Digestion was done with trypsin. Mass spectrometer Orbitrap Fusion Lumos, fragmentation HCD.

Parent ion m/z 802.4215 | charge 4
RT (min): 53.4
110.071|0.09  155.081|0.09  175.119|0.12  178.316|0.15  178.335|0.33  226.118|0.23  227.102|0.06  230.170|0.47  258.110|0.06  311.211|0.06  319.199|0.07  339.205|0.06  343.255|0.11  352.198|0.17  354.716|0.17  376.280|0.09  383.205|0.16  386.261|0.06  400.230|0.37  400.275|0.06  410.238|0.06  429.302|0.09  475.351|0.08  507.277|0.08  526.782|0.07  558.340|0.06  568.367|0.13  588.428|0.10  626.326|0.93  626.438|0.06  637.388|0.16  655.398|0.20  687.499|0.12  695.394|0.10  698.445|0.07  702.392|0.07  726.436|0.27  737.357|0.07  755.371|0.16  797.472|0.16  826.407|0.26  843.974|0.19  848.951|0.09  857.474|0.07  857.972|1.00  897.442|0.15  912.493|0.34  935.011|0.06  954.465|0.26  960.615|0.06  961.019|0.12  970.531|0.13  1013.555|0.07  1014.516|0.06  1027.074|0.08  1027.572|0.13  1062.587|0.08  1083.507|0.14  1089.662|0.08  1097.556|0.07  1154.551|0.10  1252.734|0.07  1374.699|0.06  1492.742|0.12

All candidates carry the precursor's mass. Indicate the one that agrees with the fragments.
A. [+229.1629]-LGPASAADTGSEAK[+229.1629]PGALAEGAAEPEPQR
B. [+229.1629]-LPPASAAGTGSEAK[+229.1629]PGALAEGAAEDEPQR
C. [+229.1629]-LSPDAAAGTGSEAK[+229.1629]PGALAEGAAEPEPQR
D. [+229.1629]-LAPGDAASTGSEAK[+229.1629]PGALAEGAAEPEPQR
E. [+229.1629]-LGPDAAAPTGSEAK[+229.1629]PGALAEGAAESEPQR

A fits best.

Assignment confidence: almost certain, 99%
Assignments: 175.119 -> y1+, 400.230 -> y3+, 626.326 -> y5+, 755.371 -> y6+, 826.407 -> y7+, 897.442 -> y8+, 954.465 -> y9+, 1083.507 -> y10+, 1154.551 -> y11+, 1492.742 -> y15+, 961.019 -> y17++, 343.255 -> b1+, 400.275 -> b2+, 568.367 -> b4+, 655.398 -> b5+, 726.436 -> b6+, 797.472 -> b7+, 912.493 -> b8+, 1013.555 -> b9+, 857.972 -> b14++, 935.011 -> b16++, 970.531 -> b17++, 1027.074 -> b18++, 1062.587 -> b19++, 383.205 -> y3-NH3+, 737.357 -> y6-H2O+, 637.388 -> b5-H2O+, 698.445 -> a6+, 155.081 -> int(GP), 226.118 -> int(PQ), 227.102 -> int(EP), 258.110 -> int(AAD), 339.205 -> int(PGAL), 410.238 -> int(PGALA), 429.302 -> int(AK[+229.1629]), 230.170 -> tag ion, 1027.572 -> b18++ iso1